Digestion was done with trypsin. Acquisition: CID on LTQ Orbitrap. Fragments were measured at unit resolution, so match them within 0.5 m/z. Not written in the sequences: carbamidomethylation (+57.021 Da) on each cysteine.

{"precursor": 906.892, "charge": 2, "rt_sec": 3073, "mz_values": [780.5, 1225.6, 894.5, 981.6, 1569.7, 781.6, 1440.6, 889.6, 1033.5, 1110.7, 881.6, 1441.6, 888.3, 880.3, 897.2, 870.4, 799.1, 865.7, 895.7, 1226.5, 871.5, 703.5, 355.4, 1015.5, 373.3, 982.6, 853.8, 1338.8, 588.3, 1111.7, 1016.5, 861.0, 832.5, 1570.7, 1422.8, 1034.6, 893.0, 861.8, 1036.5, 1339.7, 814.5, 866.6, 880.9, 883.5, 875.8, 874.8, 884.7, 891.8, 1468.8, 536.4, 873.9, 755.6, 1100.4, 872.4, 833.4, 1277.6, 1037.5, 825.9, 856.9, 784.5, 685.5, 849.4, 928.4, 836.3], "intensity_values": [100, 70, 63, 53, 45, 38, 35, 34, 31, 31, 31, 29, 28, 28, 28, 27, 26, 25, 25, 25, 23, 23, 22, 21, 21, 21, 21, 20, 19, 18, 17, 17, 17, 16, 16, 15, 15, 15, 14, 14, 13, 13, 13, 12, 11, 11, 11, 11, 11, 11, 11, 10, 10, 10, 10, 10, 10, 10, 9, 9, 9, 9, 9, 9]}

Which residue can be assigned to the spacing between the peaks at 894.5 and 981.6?
Gap: 87.1 | Match: serine (S) | Residue mass: 87.0

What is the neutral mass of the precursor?
It is 1811.769 Da, since (m/z − 1.00728) × 2 gives that value.

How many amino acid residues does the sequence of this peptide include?
A total of 15 residues.

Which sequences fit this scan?
#1 SEEELDESNPFYEPK (99%)

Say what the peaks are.
373.3 y3
536.4 y4
588.3 b5
703.5 b6
780.5 y6
781.6 y6+i
799.1 y13(2+)
814.5 b7-18
832.5 b7
833.4 b7+i
894.5 y7
895.7 y7+i
981.6 y8
982.6 y8+i
1015.5 b9-18
1033.5 b9
1034.6 b9+i
1110.7 y9
1111.7 y9+i
1225.6 y10
1226.5 y10+i
1277.6 b11
1338.8 y11
1339.7 y11+i
1422.8 b12-18
1440.6 b12
1441.6 b12+i
1569.7 b13
1570.7 b13+i

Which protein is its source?
EH domain-binding protein 1 (Ehbp1, Q69ZW3), residues 361 to 375.

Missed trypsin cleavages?
There are none.

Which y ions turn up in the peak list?
y3, y4, y6, y7, y8, y9, y10, y11 and y13.

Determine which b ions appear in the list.
b5, b6, b7, b9, b11, b12 and b13.